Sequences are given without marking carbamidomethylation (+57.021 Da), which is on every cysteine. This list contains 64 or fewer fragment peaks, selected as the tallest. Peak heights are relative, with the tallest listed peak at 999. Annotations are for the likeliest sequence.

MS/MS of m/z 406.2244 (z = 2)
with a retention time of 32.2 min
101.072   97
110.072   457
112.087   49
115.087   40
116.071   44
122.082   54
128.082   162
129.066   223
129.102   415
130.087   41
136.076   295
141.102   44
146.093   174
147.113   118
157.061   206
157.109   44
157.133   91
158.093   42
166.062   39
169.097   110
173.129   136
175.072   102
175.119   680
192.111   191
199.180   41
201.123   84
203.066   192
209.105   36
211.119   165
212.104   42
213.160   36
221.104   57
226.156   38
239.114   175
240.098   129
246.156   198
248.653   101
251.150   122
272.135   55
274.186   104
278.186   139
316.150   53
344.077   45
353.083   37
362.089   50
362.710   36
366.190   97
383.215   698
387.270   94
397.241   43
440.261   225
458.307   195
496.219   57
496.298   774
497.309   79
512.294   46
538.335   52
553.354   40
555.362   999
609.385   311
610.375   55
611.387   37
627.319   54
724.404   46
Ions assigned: {"175.119": "y1 +R", "246.156": "y2 +A", "383.215": "y3 +H", "496.298": "y4 +L", "248.653": "y4^2", "609.385": "y5 +I", "724.404": "y6 +D", "362.710": "y6^2", "203.066": "b2 +SD", "316.150": "b3 +I", "157.109": "y1-18", "158.093": "y1-17", "366.190": "y3-17", "175.072": "a2", "110.072": "Imm-H", "112.087": "Imm-R-17"}
Likeliest peptide: SDILHAR [almost certain]
Mods: none
Error: -0.7 ppm
Explained intensity: 40%
Bonds covered: 6 of 6

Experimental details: The proteins were cleaved with trypsin. These spectra were measured on Q Exactive.